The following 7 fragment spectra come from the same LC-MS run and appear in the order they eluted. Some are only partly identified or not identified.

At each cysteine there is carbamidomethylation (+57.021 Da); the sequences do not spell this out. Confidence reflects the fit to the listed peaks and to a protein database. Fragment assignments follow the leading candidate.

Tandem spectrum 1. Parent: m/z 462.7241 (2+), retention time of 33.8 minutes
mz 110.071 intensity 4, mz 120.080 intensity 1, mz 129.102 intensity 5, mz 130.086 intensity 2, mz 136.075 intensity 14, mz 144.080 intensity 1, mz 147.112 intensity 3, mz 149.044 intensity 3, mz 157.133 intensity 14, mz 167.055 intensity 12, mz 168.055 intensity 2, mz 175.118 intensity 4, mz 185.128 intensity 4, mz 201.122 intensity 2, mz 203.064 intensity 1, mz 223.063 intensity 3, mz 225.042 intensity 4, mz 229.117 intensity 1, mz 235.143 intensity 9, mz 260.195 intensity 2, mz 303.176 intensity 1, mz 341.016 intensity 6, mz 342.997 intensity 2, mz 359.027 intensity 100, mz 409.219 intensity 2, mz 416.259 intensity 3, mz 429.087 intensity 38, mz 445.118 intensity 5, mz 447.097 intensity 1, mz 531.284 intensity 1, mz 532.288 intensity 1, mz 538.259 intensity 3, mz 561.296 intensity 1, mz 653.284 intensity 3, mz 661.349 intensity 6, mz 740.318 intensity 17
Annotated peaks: 175.12 y1+; 409.22 y3+; 538.26 y4+; 653.28 y5+; 740.32 y6+; 185.13 b2+; 157.13 a2+; 136.08 Y immonium
Match: ALSDEAYR, 0.85
Chemical formula: C39H61N11O15
Cleavage: one end was not made by the enzyme

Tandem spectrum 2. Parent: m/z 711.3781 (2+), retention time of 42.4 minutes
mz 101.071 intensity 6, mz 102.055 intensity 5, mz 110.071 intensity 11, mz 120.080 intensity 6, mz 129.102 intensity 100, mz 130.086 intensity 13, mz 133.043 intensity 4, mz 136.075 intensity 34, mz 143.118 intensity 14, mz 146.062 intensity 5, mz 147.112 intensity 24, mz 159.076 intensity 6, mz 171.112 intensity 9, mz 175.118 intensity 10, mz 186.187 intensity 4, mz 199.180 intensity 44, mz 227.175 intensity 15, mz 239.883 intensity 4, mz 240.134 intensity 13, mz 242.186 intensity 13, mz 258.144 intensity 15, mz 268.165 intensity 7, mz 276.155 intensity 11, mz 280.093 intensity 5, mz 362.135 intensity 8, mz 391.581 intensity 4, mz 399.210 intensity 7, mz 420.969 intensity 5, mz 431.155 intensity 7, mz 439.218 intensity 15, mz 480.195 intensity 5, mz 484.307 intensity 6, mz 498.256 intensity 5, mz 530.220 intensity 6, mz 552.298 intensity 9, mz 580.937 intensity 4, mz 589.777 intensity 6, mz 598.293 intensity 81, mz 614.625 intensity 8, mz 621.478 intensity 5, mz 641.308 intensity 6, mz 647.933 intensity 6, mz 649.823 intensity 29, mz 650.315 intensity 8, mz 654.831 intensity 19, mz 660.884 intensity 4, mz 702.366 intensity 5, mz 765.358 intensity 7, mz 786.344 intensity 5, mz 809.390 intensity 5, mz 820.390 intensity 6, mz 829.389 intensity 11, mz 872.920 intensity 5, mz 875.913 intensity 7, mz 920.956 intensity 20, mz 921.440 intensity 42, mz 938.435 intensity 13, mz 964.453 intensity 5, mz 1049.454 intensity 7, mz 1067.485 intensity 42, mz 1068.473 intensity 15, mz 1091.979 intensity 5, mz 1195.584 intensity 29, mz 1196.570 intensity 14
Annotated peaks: 147.11 y1+; 276.16 y2+; 439.22 y3+; 552.30 y4+; 809.39 y6+; 938.44 y7+; 1067.49 y8+; 1195.58 y9+; 598.29 y9++; 654.83 y10++; 227.18 b2+; 484.31 b4+; 129.10 y1-H2O+; 130.09 y1-NH3+; 258.14 y2-H2O+; 589.78 y9-NH3++; 199.18 a2+; 702.37 precursor-H2O++; 242.19 internal-LK; 101.07 Q immonium; 102.06 E immonium; 136.08 Y immonium
Match: ILKEEQELYQ(deam)K, 0.99
Chemical formula: C64H104N14O22

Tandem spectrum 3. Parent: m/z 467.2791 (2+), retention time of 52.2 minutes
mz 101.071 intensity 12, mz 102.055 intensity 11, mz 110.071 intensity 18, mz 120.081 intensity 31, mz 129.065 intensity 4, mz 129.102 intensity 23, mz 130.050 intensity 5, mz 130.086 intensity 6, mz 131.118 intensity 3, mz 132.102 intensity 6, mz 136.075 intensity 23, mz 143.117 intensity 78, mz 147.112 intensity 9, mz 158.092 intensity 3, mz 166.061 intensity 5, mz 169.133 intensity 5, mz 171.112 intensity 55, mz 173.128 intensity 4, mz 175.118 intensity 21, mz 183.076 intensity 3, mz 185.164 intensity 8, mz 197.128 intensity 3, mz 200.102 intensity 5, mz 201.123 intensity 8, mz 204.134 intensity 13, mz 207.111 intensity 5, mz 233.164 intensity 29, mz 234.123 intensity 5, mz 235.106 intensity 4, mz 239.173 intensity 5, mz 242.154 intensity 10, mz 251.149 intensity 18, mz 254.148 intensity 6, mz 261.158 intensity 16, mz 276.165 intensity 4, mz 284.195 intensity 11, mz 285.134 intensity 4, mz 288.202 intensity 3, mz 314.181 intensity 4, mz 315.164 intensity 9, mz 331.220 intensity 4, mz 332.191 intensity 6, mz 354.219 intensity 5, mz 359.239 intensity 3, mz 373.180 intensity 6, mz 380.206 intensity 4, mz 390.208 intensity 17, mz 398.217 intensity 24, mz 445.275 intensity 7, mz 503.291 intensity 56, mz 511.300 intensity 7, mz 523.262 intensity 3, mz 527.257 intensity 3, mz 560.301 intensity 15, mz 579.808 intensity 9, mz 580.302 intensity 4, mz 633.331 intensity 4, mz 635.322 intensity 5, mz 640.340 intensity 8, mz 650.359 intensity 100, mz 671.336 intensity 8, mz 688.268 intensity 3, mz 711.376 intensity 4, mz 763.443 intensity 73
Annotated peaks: 175.12 y1+; 276.17 y2+; 390.21 y3+; 503.29 y4+; 650.36 y5+; 763.44 y6+; 171.11 b2+; 284.20 b3+; 158.09 y1-NH3+; 373.18 y3-NH3+; 633.33 y5-NH3+; 143.12 a2+; 233.16 internal-IF-CO; 261.16 internal-IF; 120.08 F immonium
Match: AVIFINTR, 0.75; or AVIFLNTR, 0.20
Mass alone cannot separate the I and L versions.

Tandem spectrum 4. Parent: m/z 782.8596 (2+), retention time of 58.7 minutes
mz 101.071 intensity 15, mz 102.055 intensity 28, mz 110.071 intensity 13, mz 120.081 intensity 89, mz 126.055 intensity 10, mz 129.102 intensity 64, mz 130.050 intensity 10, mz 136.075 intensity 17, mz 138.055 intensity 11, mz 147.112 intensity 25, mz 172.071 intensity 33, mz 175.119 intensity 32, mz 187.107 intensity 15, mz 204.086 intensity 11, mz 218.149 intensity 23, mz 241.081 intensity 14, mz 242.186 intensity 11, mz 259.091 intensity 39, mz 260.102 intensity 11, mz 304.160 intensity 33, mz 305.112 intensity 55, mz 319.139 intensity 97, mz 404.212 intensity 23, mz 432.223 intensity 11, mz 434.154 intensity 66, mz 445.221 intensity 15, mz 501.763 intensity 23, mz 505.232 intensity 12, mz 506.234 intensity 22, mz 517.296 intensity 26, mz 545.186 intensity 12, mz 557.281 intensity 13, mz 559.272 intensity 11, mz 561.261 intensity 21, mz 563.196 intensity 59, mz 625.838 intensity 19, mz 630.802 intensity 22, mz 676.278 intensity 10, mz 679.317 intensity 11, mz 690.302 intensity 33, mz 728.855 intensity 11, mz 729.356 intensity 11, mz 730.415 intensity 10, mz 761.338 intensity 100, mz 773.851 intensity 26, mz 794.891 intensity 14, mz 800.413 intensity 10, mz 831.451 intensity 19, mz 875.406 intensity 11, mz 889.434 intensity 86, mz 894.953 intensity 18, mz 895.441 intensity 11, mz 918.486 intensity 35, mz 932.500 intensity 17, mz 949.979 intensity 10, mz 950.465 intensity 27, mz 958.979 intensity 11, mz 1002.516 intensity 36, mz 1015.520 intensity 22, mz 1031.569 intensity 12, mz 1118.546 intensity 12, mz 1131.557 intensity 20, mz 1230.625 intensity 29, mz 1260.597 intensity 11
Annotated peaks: 175.12 y1+; 304.16 y2+; 561.26 y4+; 690.30 y5+; 761.34 y6+; 889.43 y7+; 445.22 y7++; 1002.52 y8+; 501.76 y8++; 1131.56 y9+; 1260.60 y10+; 630.80 y10++; 305.11 b2+; 434.15 b3+; 563.20 b4+; 676.28 b5+; 875.41 b7+; 557.28 y9-H2O++; 545.19 b4-H2O+; 773.85 precursor-H2O++; 241.08 internal-EE-H2O; 242.19 internal-IK; 259.09 internal-EE; 101.07 Q immonium; 102.06 E immonium; 120.08 F immonium
Match: (fo)-FEEEIKAEQEER, 0.85
Chemical formula: C66H101N17O27

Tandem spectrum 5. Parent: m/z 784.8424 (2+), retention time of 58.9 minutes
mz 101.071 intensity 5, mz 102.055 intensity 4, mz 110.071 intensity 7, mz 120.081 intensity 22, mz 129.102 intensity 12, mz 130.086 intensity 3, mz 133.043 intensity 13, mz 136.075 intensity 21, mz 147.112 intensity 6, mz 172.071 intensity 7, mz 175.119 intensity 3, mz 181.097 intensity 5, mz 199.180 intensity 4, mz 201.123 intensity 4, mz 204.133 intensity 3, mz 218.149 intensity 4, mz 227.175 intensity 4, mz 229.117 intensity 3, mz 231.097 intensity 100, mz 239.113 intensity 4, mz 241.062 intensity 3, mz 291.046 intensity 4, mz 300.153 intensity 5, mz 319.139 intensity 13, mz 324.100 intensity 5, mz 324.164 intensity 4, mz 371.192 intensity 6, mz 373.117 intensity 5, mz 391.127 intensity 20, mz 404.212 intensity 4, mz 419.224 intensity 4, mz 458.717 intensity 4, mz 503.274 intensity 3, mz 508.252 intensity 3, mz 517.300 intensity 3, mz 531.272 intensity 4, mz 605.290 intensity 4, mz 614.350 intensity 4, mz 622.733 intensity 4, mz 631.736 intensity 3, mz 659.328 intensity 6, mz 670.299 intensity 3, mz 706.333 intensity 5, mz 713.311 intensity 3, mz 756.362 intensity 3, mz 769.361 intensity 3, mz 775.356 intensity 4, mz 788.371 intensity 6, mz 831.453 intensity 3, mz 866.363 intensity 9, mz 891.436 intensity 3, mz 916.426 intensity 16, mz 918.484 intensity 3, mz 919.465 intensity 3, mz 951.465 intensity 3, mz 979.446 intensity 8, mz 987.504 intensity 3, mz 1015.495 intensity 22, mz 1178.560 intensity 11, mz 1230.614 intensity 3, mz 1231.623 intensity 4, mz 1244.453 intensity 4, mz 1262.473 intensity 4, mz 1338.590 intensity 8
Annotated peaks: 231.10 y2+; 391.13 y3+; 531.27 b4+; 659.33 b5+; 788.37 b6+; 916.43 b7+; 458.72 b7++; 1015.50 b8+; 508.25 b8++; 1178.56 b9+; 1338.59 b10+; 373.12 y3-H2O+; 503.27 a4+; 987.50 a8+; 324.10 internal-YC; 101.07 Q immonium; 102.06 E immonium; 110.07 H immonium; 120.08 F immonium; 133.04 C(cam) immonium; 136.08 Y immonium
Match: FVFHQEQVYCPD, 0.99
Chemical formula: C72H97N17O21S
Cleavage: one end was not made by the enzyme

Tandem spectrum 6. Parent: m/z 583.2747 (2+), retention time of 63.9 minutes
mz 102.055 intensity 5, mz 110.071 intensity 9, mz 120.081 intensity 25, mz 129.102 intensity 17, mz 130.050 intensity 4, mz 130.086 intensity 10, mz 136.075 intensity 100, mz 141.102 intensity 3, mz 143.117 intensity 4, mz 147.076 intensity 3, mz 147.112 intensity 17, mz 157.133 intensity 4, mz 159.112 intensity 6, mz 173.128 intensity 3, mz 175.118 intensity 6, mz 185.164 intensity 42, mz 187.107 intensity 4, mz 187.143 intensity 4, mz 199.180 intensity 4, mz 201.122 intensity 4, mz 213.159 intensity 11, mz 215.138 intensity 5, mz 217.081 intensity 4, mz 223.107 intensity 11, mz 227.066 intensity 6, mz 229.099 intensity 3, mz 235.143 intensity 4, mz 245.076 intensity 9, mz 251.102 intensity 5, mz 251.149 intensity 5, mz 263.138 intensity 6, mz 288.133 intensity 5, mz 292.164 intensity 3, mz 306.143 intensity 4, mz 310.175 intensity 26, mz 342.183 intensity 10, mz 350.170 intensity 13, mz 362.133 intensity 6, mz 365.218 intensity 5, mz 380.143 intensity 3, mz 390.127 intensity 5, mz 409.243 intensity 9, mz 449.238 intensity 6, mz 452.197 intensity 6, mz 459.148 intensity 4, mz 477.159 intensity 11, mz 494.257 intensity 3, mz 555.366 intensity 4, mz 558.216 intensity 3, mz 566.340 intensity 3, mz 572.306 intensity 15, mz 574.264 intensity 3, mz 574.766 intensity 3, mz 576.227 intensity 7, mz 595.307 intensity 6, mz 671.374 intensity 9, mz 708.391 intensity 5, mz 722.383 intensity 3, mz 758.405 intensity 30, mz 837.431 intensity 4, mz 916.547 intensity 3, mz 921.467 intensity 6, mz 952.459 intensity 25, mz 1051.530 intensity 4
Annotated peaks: 147.11 y1+; 310.18 y2+; 409.24 y3+; 572.31 y4+; 671.37 y5+; 758.41 y6+; 921.47 y7+; 245.08 b2+; 129.10 y1-H2O+; 130.09 y1-NH3+; 292.16 y2-H2O+; 227.07 b2-H2O+; 390.13 b3-H2O+; 477.16 b4-H2O+; 576.23 b5-H2O+; 130.05 a1+; 217.08 a2+; 380.14 a3+; 574.26 precursor-H2O++; 159.11 internal-SV-CO; 187.11 internal-SV; 223.11 internal-SY-CO; 235.14 internal-VY-CO; 251.10 internal-SY; 263.14 internal-VY; 350.17 internal-YSV; 449.24 internal-SVYV; 102.06 E immonium; 136.08 Y immonium; 574.77 precursor-H2O++ iso1
Match: (fo)-ESYSVYVYK, 0.80; or ES(fo)YSVYVYK, 0.10
The doubt is over which residue is modified.

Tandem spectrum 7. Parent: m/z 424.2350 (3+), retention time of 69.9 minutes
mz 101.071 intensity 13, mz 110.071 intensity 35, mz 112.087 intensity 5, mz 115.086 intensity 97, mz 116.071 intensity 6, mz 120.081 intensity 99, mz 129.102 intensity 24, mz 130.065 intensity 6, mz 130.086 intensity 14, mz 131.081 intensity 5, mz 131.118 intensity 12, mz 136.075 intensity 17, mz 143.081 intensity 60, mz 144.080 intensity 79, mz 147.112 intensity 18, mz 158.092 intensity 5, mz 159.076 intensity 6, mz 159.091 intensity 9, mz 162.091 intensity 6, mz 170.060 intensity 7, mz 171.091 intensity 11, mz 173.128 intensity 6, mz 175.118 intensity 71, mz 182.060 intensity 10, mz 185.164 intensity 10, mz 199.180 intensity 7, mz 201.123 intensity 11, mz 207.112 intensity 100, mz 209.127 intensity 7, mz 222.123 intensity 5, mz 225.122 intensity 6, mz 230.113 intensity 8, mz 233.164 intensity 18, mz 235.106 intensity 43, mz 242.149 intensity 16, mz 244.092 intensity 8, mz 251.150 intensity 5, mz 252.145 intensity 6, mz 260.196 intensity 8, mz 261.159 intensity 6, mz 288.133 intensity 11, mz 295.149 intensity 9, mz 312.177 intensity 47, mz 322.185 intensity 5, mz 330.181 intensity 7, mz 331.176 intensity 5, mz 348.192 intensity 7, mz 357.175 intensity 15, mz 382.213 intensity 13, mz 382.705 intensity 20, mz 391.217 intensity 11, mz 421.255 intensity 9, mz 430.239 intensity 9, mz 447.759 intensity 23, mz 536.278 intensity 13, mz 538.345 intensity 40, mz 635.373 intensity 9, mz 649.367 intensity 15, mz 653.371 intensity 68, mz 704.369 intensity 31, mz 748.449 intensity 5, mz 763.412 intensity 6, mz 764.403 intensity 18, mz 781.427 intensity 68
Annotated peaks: 175.12 y1+; 312.18 y2+; 538.35 y4+; 653.37 y5+; 781.43 y6+; 391.22 y6++; 447.76 y7++; 143.08 b2+; 230.11 b3+; 158.09 y1-NH3+; 295.15 y2-NH3+; 763.41 y6-H2O+; 764.40 y6-NH3+; 382.21 y6-H2O++; 382.71 y6-NH3++; 115.09 a2+; 131.08 internal-AS-CO; 159.08 internal-AS; 207.11 internal-SF-CO; 233.16 internal-FL-CO; 235.11 internal-SF; 242.15 internal-LQ; 244.09 internal-QD; 251.15 internal-IH; 261.16 internal-FL; 330.18 internal-SFL-H2O; 348.19 internal-SFL; 357.18 internal-LQD; 101.07 Q immonium; 110.07 H immonium; 112.09 R-NH3 immonium; 120.08 F immonium
Match: AASFLQDLIHR, 0.99
Chemical formula: C57H91N17O16
Cleavage: one end was not made by the enzyme

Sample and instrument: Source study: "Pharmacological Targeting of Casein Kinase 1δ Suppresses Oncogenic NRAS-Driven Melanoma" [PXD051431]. The sample originates from Homo sapiens. The study asks how oncogenic NRAS Q61 mutants are stabilised in melanoma and identifies CK1δ and the deubiquitinase USP46 as regulators. Tandem affinity purification coupled to mass spectrometry was used to find interactors of FLAG-S-tagged NRAS Q61R and USP46, compared with an empty vector control, in melanoma cells. Sample conditions: material: cells; treatment: bait: FLAG-S-USP46; extract: tandem affinity purification (anti-FLAG then S-protein). Digestion: trypsin. Acquisition: HCD on Q Exactive.